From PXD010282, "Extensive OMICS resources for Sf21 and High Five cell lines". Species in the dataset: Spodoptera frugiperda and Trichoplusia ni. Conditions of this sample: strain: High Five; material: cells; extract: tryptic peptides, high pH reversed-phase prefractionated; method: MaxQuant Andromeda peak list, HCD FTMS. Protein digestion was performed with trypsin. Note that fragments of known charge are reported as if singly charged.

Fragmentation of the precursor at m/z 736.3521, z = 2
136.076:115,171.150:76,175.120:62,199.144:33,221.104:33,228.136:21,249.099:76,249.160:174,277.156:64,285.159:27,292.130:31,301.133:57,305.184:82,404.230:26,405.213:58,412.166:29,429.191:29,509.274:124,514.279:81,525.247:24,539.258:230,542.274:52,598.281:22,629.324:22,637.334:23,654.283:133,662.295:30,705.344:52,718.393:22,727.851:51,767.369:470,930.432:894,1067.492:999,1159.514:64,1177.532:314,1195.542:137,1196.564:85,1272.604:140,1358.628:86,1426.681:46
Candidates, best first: {"LYQHYLDNYSR": "very strong, 99%"}
Chemical formula: C67H94N18O20
Calculated monoisotopic mass: 1470.6892 Da
Error: +0.3 ppm
Share of listed intensity explained: 79%
Protein match: Transcriptional regulator ATRX homolog isoform X1 (LOC113495805, A0A7E5VQI4)
Position in protein: 1409-1419
Precursor neutral mass: 1470.690 Da
Annotation:
136.076:115 [imm(Y)],171.150:76 [unassigned],175.120:62 [y1],199.144:33 [unassigned],221.104:33 [unassigned],228.136:21 [unassigned],249.099:76 [unassigned],249.160:174 [a2],277.156:64 [b2],285.159:27 [unassigned],292.130:31 [int(YQ)],301.133:57 [unassigned],305.184:82 [unassigned],404.230:26 [unassigned],405.213:58 [b3],412.166:29 [unassigned],429.191:29 [int(YQH)],509.274:124 [unassigned],514.279:81 [a4],525.247:24 [b4-17],539.258:230 [y4],542.274:52 [b4],598.281:22 [y9^2],629.324:22 [unassigned],637.334:23 [unassigned],654.283:133 [y5],662.295:30 [unassigned],705.344:52 [b5],718.393:22 [unassigned],727.851:51 [unassigned],767.369:470 [y6],930.432:894 [y7],1067.492:999 [y8],1159.514:64 [unassigned],1177.532:314 [y9-18],1195.542:137 [y9],1196.564:85 [unassigned],1272.604:140 [unassigned],1358.628:86 [y10],1426.681:46 [unassigned]